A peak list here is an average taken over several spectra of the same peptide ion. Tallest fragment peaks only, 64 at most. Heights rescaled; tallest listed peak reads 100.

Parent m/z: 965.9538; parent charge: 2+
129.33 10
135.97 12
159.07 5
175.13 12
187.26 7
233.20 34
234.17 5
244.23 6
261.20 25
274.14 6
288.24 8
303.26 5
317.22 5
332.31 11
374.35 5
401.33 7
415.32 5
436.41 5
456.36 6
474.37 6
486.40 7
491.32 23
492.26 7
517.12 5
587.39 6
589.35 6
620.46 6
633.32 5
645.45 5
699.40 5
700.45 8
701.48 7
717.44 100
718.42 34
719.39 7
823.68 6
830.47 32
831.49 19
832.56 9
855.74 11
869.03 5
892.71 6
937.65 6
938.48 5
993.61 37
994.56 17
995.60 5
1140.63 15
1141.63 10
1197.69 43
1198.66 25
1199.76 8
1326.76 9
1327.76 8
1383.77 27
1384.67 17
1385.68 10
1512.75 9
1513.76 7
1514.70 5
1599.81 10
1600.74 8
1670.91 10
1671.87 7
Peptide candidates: {"FIASEGEGFYLPEGMQR": 0.99}
Chemical formula: C87H127N21O27S; Order not fixed by the main ion series: G14-M15
Ion assignments: 175.13 (y1 +R) | 303.26 (y2 +Q) | 491.32 (y4 +GM) | 620.46 (y5 +E) | 717.44 (y6 +P) | 830.47 (y7 +L) | 993.61 (y8 +Y) | 1140.63 (y9 +F) | 1197.69 (y10 +G) | 1326.76 (y11 +E) | 1383.77 (y12 +G) | 1512.75 (y13 +E) | 1599.81 (y14 +S) | 1670.91 (y15 +A) | 892.71 (y16^2+ +I) | 261.20 (b2 +FI) | 332.31 (b3 +A) | 938.48 (b9) | 474.37 (y4-NH3) | 699.40 (y6-H2O) | 700.45 (y6-NH3) | 244.23 (b2-NH3) | 401.33 (b4-H2O) | 587.39 (b6-H2O) | 233.20 (a2) | 492.26 (y4 M+1) | 718.42 (y6 M+1) | 831.49 (y7 M+1) | 994.56 (y8 M+1) | 1141.63 (y9 M+1) | 1198.66 (y10 M+1) | 1327.76 (y11 M+1) | 1384.67 (y12 M+1) | 1513.76 (y13 M+1) | 1600.74 (y14 M+1) | 1671.87 (y15 M+1)

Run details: Biological source: Zea mays. Fragmented using HCD. Fragment masses are of low resolution, good to about 0.5 m/z.